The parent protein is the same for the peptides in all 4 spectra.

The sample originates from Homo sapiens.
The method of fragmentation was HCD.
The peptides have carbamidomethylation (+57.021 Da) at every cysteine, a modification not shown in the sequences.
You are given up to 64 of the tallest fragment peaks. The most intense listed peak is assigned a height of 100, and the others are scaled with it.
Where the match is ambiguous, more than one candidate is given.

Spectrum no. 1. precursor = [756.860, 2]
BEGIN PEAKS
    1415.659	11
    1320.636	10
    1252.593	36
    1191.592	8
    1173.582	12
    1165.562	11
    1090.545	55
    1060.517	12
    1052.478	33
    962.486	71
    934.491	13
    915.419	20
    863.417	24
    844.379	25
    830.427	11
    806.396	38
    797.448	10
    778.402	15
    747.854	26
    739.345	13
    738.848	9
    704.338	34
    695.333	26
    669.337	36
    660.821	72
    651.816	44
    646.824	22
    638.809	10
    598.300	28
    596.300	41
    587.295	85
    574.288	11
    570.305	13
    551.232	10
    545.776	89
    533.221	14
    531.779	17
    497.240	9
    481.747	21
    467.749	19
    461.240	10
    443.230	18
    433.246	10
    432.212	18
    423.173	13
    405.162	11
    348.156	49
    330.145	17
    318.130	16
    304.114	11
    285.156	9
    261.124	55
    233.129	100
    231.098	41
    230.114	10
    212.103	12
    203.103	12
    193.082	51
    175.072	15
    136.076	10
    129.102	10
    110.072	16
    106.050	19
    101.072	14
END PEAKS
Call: PYSIHAHGVQTESS
Match probability: 99%
Peak assignments: {"y1": 106.050, "y2": 193.082, "y4": 423.173, "y5": 551.232, "y8": 844.379, "y9": 915.419, "y10": 1052.478, "y11": 1165.562, "y12": 1252.593, "y13": 1415.659, "b2": 261.124, "b3": 348.156, "b4": 461.240, "b5": 598.300, "b6": 669.337, "b7": 806.396, "b8": 863.417, "b8^2": 432.212, "b9": 962.486, "b9^2": 481.747, "b10": 1090.545, "b10^2": 545.776, "b11": 1191.592, "b11^2": 596.300, "b12": 1320.636, "b12^2": 660.821, "b13^2": 704.338, "y2-H2O": 175.072, "y3-H2O": 304.114, "y4-H2O": 405.162, "y5-H2O": 533.221, "b3-H2O": 330.145, "b4-H2O": 443.230, "b11-H2O": 1173.582, "b11-H2O^2": 587.295, "b12-H2O^2": 651.816, "b13-H2O^2": 695.333, "a2": 233.129, "a4": 433.246, "a5": 570.305, "a7": 778.402, "a9": 934.491, "parent-H2O^2": 747.854, "int(TE-CO)": 203.103, "int(QT-H2O)": 212.103, "int(QT)": 230.114, "int(TE)": 231.098, "int(GVQ)": 285.156, "int(TES)": 318.130, "immonium Q": 101.072, "immonium H": 110.072, "immonium Y": 136.076}

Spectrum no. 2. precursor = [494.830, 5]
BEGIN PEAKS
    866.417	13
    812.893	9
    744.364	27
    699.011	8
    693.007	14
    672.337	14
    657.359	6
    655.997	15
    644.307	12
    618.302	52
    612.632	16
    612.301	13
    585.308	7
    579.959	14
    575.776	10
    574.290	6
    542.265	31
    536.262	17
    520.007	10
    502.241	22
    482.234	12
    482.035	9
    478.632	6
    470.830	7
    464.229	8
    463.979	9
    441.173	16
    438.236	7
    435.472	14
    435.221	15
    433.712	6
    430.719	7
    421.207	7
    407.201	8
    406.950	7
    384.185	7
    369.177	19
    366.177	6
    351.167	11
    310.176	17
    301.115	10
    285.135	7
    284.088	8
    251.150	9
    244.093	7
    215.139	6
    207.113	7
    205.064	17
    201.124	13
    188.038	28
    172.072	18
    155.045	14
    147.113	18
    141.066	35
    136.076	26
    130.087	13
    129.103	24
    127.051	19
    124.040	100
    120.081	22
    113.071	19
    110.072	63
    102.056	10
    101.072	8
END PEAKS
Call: GM[Oxidation]GNEIDLHTVHFHGHSFQYK
Match probability: 90%
Peak assignments: {"y1": 147.113, "y2": 310.176, "y3": 438.236, "y4": 585.308, "y5": 672.337, "y7": 866.417, "y7^2": 433.712, "y8^2": 502.241, "y9^2": 575.776, "y9^3": 384.185, "y10^2": 644.307, "y12^2": 744.364, "y13^2": 812.893, "y13^3": 542.265, "y14^3": 579.959, "y15^3": 618.302, "y16^3": 655.997, "y17^3": 699.011, "b2": 205.064, "y1-H2O": 129.103, "y1-NH3": 130.087, "y3-NH3": 421.207, "b2-CH4SO": 141.066, "b5-CH4SO": 441.173, "parent-CH4SO^5": 482.035, "int(GN)": 172.072, "int(TV)": 201.124, "int(NE)": 244.093, "int(LH)": 251.150, "int(HF)": 285.135, "int(GNE)": 301.115, "int(DLH)": 366.177, "immonium Q": 101.072, "immonium E": 102.056, "immonium H": 110.072, "immonium F": 120.081, "immonium Y": 136.076, "parent-CH4SO^5 iso1": 482.234}

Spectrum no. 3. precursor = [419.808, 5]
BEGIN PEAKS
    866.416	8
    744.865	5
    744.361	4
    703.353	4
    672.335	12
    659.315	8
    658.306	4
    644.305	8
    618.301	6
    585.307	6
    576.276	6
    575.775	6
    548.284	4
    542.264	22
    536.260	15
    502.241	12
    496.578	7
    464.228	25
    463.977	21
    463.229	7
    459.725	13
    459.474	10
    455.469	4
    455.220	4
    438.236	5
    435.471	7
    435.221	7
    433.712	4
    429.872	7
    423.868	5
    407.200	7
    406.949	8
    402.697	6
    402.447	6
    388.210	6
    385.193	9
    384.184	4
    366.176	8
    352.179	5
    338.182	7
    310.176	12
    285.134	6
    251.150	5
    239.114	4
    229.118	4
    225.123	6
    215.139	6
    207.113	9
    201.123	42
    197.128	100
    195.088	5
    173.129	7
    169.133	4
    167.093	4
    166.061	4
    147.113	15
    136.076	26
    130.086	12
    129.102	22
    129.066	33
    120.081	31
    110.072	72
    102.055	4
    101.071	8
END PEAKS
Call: EIDLHTVHFHGHSFQYK
Match probability: 99%
Peak assignments: {"y1": 147.113, "y2": 310.176, "y3": 438.236, "y4": 585.307, "y5": 672.335, "y7": 866.416, "y7^2": 433.712, "y8^2": 502.241, "y9^2": 575.775, "y9^3": 384.184, "y10^2": 644.305, "y10^3": 429.872, "y12^2": 744.361, "y12^3": 496.578, "y13^3": 542.264, "y15^3": 618.301, "y1-H2O": 129.102, "y1-NH3": 130.086, "b2-H2O": 225.123, "a1": 102.055, "a2": 215.139, "int(HTV)": 338.182, "int(DLH)": 366.176, "immonium Q": 101.071, "immonium H": 110.072, "immonium F": 120.081, "immonium Y": 136.076, "y9^2 iso1": 576.276, "y12^2 iso1": 744.865}

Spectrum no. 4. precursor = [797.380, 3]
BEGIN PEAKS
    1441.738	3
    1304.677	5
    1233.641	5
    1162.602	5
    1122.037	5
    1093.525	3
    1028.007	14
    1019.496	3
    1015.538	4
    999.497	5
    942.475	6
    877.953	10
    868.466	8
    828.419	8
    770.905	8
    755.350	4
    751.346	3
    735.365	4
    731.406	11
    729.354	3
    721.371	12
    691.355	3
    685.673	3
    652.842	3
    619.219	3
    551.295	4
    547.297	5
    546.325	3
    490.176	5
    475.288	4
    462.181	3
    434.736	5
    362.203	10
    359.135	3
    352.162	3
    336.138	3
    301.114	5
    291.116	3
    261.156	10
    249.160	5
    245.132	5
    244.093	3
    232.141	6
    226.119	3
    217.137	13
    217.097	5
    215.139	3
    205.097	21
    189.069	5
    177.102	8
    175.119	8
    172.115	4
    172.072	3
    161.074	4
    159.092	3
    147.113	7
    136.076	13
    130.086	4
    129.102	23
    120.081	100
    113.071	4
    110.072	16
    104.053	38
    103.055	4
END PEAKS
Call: FGMGNEVDVHAAFFHGQALTNK
Match probability: 99%
Peak assignments: {"y1": 147.113, "y2": 261.156, "y3": 362.203, "y4": 475.288, "y5": 546.325, "y7": 731.406, "y8": 868.466, "y8^2": 434.736, "y9": 1015.538, "y10": 1162.602, "y11": 1233.641, "y12": 1304.677, "y12^2": 652.842, "y13": 1441.738, "y13^2": 721.371, "y14^2": 770.905, "y15^2": 828.419, "y16^2": 877.953, "y17^2": 942.475, "y18^2": 999.497, "y19^2": 1028.007, "y19^3": 685.673, "y20^2": 1093.525, "y20^3": 729.354, "y21^2": 1122.037, "b2": 205.097, "b3": 336.138, "y1-H2O": 129.102, "y1-NH3": 130.086, "y19-NH3^2": 1019.496, "b5-NH3": 490.176, "b6-NH3": 619.219, "a2": 177.102, "int(GM-CO)": 161.074, "int(GN)": 172.072, "int(GM)": 189.069, "int(LT)": 215.139, "int(NE)": 244.093, "int(GNE)": 301.114, "int(DVH)": 352.162, "immonium M": 104.053, "immonium H": 110.072, "immonium F": 120.081}

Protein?
Ceruloplasmin (CP, P00450).

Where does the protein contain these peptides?
FGMGNEVDVHAAFFHGQALTNK (286-307), PYSIHAHGVQTESS (831-844), GMGNEIDLHTVHFHGHSFQYK (986-1006), EIDLHTVHFHGHSFQYK (990-1006).

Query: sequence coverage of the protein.
57 of the 1065 residues, or 5%.